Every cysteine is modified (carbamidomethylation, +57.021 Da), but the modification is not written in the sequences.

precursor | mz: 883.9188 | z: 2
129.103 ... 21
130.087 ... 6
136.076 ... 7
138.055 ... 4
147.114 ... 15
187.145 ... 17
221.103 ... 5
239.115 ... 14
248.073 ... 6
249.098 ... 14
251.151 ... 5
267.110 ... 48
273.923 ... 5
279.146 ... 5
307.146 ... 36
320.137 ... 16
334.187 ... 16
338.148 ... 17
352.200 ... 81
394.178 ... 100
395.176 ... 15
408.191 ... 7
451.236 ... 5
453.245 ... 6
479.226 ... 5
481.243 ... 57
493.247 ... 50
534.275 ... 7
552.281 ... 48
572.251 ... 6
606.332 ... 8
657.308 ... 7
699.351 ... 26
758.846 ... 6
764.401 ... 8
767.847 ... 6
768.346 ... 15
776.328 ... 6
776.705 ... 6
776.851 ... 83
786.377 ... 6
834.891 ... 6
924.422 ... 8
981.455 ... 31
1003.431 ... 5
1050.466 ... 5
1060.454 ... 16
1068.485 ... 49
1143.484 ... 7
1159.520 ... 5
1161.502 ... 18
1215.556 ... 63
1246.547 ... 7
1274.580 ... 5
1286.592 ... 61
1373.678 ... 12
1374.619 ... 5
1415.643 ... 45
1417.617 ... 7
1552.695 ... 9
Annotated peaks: 147.11 is y1; 307.15 is y2; 394.18 is y3; 493.25 is y4; 606.33 is y5; 764.40 is y7; 981.46 is y9; 1068.49 is y10; 1215.56 is y11; 1286.59 is y12; 1415.64 is y13; 1552.70 is y14; 776.85 is y14²⁺; 352.20 is b3; 481.24 is b4; 552.28 is b5; 699.35 is b6; 786.38 is b7; 1003.43 is b9; 1060.45 is b10; 1161.50 is b11; 1274.58 is b12; 129.10 is y1-H2O; 130.09 is y1-NH3; 1050.47 is y10-H2O; 767.85 is y14-H2O²⁺; 768.35 is y14-NH3²⁺; 334.19 is b3-H2O; 534.28 is b5-H2O; 1143.48 is b11-H2O; 572.25 is b11-H2O²⁺; 187.15 is a2; 453.25 is a4; 239.12 is internal HE-CO; 248.07 is internal SC; 249.10 is internal HE-H2O; 251.15 is internal LH; 267.11 is internal HE; 320.14 is internal HEA-H2O; 338.15 is internal HEA; 451.24 is internal LHEA
Leading candidate: TLHEAFSGCGTIVSCK
Confidence: 99%
Molecular formula: C74H119N21O25S2 | Intensity explained: 89% | Bond coverage: 13 of 15 | Measured neutral mass: 1765.823 Da | Order not fixed by the main ion series: T1-L2, G8-C9

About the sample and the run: Derived from Arabidopsis thaliana. Enzymatic digestion was performed using trypsin. Recorded on Q Exactive.